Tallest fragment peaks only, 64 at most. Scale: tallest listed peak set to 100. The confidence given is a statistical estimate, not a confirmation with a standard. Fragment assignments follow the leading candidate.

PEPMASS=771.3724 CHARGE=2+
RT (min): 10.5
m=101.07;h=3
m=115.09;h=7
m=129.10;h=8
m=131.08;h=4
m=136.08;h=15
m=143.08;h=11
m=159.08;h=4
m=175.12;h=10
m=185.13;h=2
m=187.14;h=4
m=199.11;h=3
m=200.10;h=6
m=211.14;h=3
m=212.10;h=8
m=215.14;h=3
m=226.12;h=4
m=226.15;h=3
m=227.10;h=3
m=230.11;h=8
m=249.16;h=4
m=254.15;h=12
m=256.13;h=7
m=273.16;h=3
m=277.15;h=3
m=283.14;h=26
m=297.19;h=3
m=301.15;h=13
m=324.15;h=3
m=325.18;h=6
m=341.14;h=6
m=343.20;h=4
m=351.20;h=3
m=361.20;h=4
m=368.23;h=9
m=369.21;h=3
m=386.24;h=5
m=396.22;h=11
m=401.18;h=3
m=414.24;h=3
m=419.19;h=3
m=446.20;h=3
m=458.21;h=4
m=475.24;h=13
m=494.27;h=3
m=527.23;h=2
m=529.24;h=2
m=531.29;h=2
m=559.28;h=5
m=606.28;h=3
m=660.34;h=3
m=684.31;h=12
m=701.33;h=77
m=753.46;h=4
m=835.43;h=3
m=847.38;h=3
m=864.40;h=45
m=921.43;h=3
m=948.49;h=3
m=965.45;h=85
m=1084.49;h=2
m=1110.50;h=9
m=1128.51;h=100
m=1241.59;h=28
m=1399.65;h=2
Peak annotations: y1 +R at 175.12 | y2 +W at 361.20 | y3 +N at 475.24 | y5 +PE at 701.33 | y6 +Y at 864.40 | y7 +T at 965.45 | y8 +Y at 1128.51 | y9 +L at 1241.59 | y11 +GT at 1399.65 | b2 +AA at 143.08 | b3 +G at 200.10 | b4 +T at 301.15 | b5 +L at 414.24 | y3-NH3 at 458.21 | y5-NH3 at 684.31 | y6-NH3 at 847.38 | y8-H2O at 1110.50 | b4-H2O at 283.14 | b5-H2O at 396.22 | b6-H2O at 559.28 | b7-H2O at 660.34 | a2 at 115.09 | a4 at 273.16 | a5 at 386.24 | int(GT-CO) at 131.08 | int(GT) at 159.08 | int(TL-CO) at 187.14 | int(PE-CO) at 199.11 | int(AGT-H2O) at 212.10 | int(TL) at 215.14 | int(PE) at 227.10 | int(AGT) at 230.11 | int(LY-CO) at 249.16 | int(LY) at 277.15 | int(PEN) at 341.14 | int(AGTL) at 343.20 | int(PENW) at 527.23 | immonium Y at 136.08
Putative peptide: AAGTLYTYPENWR
Probability: 99%
Close rivals: none
PTMs: none
Theoretical neutral mass: 1540.7310 Da
Error: -0.5 ppm
Backbone bonds with an ion: 10 of 12
Observed mass: 1540.730 Da
Residues whose order the peaks leave open: P9-E10

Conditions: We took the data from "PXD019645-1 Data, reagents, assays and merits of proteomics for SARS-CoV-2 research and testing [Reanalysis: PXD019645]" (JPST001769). The digestion used trypsin. Data acquired on Orbitrap Fusion Lumos.